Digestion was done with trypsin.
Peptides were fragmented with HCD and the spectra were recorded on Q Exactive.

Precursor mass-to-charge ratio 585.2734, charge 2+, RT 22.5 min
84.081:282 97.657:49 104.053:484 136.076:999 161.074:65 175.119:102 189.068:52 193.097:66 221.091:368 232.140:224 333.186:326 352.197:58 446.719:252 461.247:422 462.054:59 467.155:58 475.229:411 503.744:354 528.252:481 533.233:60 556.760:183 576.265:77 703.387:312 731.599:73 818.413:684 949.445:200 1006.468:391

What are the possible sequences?
YGMDK(gg)QTGR
Confidence in the match: 99%

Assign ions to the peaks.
[(175.119, "y(1) +R"), (232.140, "y(2) +G"), (333.186, "y(3) +T"), (461.247, "y(4) +Q"), (703.387, "y(5) +K(gg)"), (352.197, "y(5)++"), (818.413, "y(6) +D"), (949.445, "y(7) +M"), (475.229, "y(7)++"), (1006.468, "y(8) +G"), (503.744, "y(8)++"), (221.091, "b(2) +YG"), (467.155, "b(4) +MD"), (193.097, "a(2)"), (576.265, "precursor-H2O++"), (161.074, "internal GM-CO"), (189.068, "internal GM"), (104.053, "immonium M"), (136.076, "immonium Y")]

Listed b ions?
b2 and b4.

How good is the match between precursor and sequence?
Against the calculated m/z of 585.2720, the error is +2.3 ppm.